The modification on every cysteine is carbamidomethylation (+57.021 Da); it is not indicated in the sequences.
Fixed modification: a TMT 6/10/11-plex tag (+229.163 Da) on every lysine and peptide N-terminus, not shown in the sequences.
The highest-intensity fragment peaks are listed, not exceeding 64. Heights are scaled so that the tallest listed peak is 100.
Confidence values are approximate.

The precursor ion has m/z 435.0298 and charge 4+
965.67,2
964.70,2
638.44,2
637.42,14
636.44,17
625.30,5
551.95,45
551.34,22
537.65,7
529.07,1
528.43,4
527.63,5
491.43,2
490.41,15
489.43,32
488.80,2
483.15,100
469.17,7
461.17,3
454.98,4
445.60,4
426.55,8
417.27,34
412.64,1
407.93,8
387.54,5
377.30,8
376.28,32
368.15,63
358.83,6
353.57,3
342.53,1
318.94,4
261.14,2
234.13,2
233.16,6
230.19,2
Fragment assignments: 376.28 is y1, 489.43 is y2, 636.44 is y3, 318.94 is y3++, 387.54 is y4++, 426.55 is b6++, 964.70 is b7, 551.34 is b8++, 368.15 is b8+++, 417.27 is b9+++ or b6-H2O++, 483.15 is b7++ or b2, 377.30 is y1 iso1
Top candidate: RPSLPALHFIK (99%)
PTMs: only the fixed ones | Molecular formula: C77[13C]8H139N19[15N]2O17 | Theoretical neutral mass: 1736.0867 Da | Mass error: +2.0 ppm | Explained intensity: 68% | Backbone bonds with an ion: 5 of 10 | Protein's organism: Homo sapiens

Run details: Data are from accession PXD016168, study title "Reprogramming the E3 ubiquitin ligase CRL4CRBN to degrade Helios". The sample comes from Homo sapiens. The sample: run type: fraction series; strain: Jurkat; material: cells; health: T-cell acute lymphoblastic leukemia cell line; time: 4 hours; tmt channels: vehicle (DMSO) x3, ALV1 1 µM, ALV2 1 µM; fraction: 12. Digested with trypsin. Instrument and fragmentation method: Orbitrap Fusion Lumos, CID. MS2 resolution: low (0.5 m/z tolerance).